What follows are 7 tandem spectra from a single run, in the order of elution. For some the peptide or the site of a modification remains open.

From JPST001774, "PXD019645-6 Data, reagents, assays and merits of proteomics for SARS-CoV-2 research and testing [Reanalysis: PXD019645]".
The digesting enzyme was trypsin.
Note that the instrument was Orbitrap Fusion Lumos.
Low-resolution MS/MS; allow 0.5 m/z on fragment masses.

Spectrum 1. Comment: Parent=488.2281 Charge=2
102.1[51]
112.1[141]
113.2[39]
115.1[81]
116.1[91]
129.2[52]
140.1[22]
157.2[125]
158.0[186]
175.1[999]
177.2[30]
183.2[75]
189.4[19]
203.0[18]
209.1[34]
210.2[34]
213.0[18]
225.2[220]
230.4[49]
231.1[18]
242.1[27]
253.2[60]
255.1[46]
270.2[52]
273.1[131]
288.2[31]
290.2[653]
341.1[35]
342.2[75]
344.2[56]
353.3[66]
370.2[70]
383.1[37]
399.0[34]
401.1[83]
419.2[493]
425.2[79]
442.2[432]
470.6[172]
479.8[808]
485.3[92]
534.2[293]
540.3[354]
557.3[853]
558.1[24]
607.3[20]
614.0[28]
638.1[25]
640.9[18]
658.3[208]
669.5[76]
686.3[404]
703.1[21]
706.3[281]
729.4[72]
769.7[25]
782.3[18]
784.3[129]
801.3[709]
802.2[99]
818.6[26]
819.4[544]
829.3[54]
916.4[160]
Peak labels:
| m/z | ion |
|---|---|
| 175.1 | y1+ |
| 290.2 | y2+ |
| 419.2 | y3+ |
| 534.2 | y4+ |
| 706.3 | y6+ |
| 819.4 | y7+ |
| 270.2 | b2+ |
| 442.2 | b4+ |
| 557.3 | b5+ |
| 686.3 | b6+ |
| 801.3 | b7+ |
| 157.2 | y1-H2O+ |
| 158.0 | y1-NH3+ |
| 273.1 | y2-NH3+ |
| 253.2 | b2-NH3+ |
| 425.2 | b4-NH3+ |
| 540.3 | b5-NH3+ |
| 784.3 | b7-NH3+ |
| 129.2 | a1+ |
| 242.1 | a2+ |
| 658.3 | a6+ |
| 802.2 | b7+ 13C |
Putative IDs:
#1 RLGDDEDR: high, 99%
Modifications: none | Cleavages seen: 6 of 7

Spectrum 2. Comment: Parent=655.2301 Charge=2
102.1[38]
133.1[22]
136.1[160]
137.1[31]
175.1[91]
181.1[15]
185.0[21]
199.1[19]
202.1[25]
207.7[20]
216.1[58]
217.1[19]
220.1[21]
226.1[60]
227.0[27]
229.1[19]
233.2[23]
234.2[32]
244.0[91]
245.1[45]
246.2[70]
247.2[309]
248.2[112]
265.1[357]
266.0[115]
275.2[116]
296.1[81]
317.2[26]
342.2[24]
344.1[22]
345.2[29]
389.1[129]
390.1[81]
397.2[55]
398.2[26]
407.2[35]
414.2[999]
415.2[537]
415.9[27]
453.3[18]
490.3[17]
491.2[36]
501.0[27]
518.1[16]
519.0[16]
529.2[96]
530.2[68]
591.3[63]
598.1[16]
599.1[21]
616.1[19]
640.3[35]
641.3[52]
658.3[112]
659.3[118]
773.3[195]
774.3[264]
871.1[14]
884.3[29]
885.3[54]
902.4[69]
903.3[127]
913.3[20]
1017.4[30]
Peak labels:
| m/z | ion |
|---|---|
| 234.2 | y2+ |
| 216.1 | y2-H2O+ |
| 345.2 | y3-H2O+ |
| 133.1 | a1+ |
| 296.1 | a2+ |
| 136.1 | immonium Y |
Putative IDs:
#1 C[Carbamidomethyl]YDDDDYESK: very low, 30%

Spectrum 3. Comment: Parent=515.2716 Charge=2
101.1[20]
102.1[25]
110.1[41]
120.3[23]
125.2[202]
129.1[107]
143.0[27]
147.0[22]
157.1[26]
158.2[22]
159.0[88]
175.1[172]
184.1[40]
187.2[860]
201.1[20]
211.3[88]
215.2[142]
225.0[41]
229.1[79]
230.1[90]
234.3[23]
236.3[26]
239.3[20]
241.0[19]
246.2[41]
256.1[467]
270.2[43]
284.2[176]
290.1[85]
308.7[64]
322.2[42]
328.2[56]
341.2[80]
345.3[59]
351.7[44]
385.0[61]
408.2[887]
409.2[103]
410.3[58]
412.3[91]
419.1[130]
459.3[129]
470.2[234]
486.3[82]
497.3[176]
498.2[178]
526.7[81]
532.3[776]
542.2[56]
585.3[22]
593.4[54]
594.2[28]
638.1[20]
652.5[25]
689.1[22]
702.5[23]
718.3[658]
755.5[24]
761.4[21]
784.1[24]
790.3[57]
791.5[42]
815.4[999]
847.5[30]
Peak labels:
| m/z | ion |
|---|---|
| 175.1 | y1+ |
| 290.1 | y2+ |
| 419.1 | y3+ |
| 532.3 | y4+ |
| 718.3 | y5+ |
| 815.4 | y6+ |
| 408.2 | y6++ |
| 215.2 | b2+ |
| 498.2 | b4+ |
| 157.1 | y1-H2O+ |
| 593.4 | b5-H2O+ |
| 187.2 | a2+ |
| 284.2 | a3+ |
| 159.0 | immonium W |
Putative IDs:
#1 TIPWLEDR: fairly high, 95%
Modifications: none | Cleavages seen: 6 of 7

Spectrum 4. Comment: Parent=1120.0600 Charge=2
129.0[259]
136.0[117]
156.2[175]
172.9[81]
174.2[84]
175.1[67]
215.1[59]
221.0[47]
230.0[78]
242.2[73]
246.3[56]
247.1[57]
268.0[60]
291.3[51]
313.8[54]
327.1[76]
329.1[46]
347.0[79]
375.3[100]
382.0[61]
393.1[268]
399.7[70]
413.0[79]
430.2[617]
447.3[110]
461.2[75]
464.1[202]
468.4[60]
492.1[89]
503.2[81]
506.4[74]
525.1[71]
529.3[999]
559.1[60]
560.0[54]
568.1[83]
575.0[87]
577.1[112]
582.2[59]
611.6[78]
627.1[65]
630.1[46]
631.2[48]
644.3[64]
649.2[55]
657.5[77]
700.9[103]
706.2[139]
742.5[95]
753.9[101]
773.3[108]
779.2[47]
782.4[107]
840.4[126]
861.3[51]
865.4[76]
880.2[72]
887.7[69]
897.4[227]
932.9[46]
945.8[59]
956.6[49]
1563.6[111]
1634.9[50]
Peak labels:
| m/z | ion |
|---|---|
| 246.3 | y2+ |
| 430.2 | y4+ |
| 529.3 | y5+ |
| 644.3 | y6+ |
| 840.4 | y8+ |
| 897.4 | y9+ |
| 753.9 | y18++ |
| 1563.6 | y19+ |
| 782.4 | y19++ |
| 1634.9 | y20+ |
| 221.0 | b2+ |
| 393.1 | b4+ |
| 492.1 | b5+ |
| 582.2 | y13-H2O++ |
| 773.3 | y19-H2O++ |
| 865.4 | y21-H2O++ |
| 464.1 | a5+ |
Putative IDs:
#1 YGGDVLAGPGGGGGGGLGPVDVPSAR: high, 99%
Modifications: none | Cleavages seen: 12 of 25

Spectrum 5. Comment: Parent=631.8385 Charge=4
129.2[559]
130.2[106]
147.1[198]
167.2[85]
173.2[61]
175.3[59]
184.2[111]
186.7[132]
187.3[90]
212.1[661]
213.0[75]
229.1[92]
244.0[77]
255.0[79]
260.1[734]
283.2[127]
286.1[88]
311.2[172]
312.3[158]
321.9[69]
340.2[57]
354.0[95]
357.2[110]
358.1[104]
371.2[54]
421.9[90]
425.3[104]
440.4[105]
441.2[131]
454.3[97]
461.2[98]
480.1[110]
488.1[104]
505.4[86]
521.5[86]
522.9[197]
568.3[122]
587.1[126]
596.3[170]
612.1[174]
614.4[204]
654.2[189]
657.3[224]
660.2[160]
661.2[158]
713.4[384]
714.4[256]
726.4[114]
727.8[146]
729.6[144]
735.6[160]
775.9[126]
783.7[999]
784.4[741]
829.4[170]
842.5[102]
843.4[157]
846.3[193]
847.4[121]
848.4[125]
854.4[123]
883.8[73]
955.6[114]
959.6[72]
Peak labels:
| m/z | ion |
|---|---|
| 147.1 | y1+ |
| 488.1 | y4+ |
| 713.4 | y7+ |
| 783.7 | y15++ |
| 883.8 | y17++ |
| 660.2 | b6+ |
| 846.3 | b8+ |
| 959.6 | b9+ |
| 842.5 | b16++ |
| 129.2 | y1-H2O+ |
| 260.1 | y2+ or b2+ |
| 357.2 | y3-H2O+ or y7++ |
| 847.4 | b8+ 13C |
Putative IDs:
#1 MKGEVDVSLPNVEGDLKGPALDIK: fairly high, 90%
Modifications: none | Cleavages seen: 8 of 23

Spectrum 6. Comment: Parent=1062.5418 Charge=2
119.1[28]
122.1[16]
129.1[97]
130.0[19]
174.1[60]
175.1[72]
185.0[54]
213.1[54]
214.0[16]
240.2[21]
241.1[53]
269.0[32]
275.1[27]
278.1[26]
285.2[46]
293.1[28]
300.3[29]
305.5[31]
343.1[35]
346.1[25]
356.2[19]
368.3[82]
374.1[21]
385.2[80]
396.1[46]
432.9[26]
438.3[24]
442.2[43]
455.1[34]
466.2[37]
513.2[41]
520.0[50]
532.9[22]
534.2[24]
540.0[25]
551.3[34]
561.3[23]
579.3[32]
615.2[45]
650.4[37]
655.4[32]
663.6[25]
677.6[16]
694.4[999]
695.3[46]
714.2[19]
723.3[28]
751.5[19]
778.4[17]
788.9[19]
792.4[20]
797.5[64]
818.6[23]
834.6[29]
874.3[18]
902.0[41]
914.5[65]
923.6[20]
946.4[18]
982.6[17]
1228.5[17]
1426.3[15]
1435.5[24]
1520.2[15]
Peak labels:
| m/z | ion |
|---|---|
| 175.1 | y1+ |
| 534.2 | y4+ |
| 914.5 | y8+ |
| 579.3 | y11++ |
| 300.3 | b3+ |
| 442.2 | b5+ |
| 513.2 | b6+ |
| 655.4 | b8+ |
| 385.2 | y3-H2O+ |
| 343.1 | a4+ |
Putative IDs:
#1 AVEAAAAAAAVAATAPGPEMVER: fairly high, 90%
Modifications: none | Cleavages seen: 8 of 22

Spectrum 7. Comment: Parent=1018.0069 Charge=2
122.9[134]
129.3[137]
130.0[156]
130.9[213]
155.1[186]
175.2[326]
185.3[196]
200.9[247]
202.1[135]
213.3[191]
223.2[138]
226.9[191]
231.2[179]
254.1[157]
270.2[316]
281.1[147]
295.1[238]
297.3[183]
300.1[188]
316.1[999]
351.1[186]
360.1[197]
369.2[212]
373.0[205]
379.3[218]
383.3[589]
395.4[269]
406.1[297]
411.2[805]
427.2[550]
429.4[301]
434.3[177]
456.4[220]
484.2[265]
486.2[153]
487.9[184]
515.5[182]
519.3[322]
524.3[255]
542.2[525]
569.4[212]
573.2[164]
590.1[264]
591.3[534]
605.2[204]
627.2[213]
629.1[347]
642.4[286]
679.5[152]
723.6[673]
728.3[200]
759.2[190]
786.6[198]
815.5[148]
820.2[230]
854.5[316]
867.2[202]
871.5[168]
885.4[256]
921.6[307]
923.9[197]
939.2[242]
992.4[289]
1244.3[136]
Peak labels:
| m/z | ion |
|---|---|
| 591.3 | y5+ |
| 921.6 | y9+ |
| 992.4 | y10+ |
| 316.1 | b2+ |
| 542.2 | b4+ |
| 871.5 | b7+ |
| 411.2 | b3-H2O+ |
| 524.3 | b4-H2O+ |
Putative IDs:
#1 EWLLAEETAATASAIEAMK: medium, 70%